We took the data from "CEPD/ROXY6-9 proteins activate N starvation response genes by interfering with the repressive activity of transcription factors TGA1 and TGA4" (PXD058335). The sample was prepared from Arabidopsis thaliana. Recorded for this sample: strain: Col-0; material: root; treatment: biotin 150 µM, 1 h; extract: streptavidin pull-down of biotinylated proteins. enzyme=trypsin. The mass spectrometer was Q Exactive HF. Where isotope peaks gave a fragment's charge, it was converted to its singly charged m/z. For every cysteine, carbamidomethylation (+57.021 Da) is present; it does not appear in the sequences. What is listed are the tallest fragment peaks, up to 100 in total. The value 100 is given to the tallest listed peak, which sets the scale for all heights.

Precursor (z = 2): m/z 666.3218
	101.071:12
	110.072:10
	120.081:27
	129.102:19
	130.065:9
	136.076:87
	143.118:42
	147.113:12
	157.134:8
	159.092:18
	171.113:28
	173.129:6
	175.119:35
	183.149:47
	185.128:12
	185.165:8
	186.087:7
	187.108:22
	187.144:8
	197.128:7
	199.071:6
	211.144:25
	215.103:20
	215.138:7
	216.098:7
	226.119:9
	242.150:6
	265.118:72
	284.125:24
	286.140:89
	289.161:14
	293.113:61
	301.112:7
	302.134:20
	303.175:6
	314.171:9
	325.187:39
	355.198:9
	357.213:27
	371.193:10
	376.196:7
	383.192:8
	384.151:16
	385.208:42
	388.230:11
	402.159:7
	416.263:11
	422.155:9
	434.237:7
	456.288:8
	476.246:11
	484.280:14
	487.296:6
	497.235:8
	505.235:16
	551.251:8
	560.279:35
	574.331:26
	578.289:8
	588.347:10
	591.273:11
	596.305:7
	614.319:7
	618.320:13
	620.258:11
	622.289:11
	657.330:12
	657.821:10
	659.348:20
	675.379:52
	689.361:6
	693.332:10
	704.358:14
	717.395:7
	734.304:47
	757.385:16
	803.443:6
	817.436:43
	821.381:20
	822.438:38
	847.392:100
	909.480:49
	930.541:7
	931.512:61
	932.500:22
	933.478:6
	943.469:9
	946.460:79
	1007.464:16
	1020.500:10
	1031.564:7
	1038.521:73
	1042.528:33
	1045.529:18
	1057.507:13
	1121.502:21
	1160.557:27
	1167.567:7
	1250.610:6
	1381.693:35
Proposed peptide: PLNWGAAAEQM[+15.9949]K
How sure: probable, 90%
Other candidates: none close
Mods: oxidation on M11
Elemental formula: C58H90N16O18S
Monoisotopic mass: 1330.6340 Da
Share of listed intensity explained: 15%
Neutral mass: 1330.629 Da
Residues the ladder does not order: P1-L2, G5-A6, E9-M11
Fragment assignments: 147.113 -> y1 | 551.251 -> y4 | 622.289 -> y5 | 693.332 -> y6 | 821.381 -> y8 | 1007.464 -> y9 | 1121.502 -> y10 | 211.144 -> b2 | 325.187 -> b3 | 129.102 -> y1-H2O | 757.385 -> y8-CH4SO | 943.469 -> y9-CH4SO | 1057.507 -> y10-CH4SO | 1020.500 -> b10-H2O | 183.149 -> a2 | 657.330 -> precursor-H2O++ | 657.821 -> precursor-NH3++ | 101.071 -> imm. Q | 159.092 -> imm. W
Likely also present: YEESFTSALQR, charge 2, m/z 665.82; its peaks: 175.119 -> y1 | 293.113 -> b2 | 416.263 -> y3 | 422.155 -> b3 | 487.296 -> y4 | 574.331 -> y5 | 675.379 -> y6 | 909.480 -> y8 | 1038.521 -> y9 | 1167.567 -> y10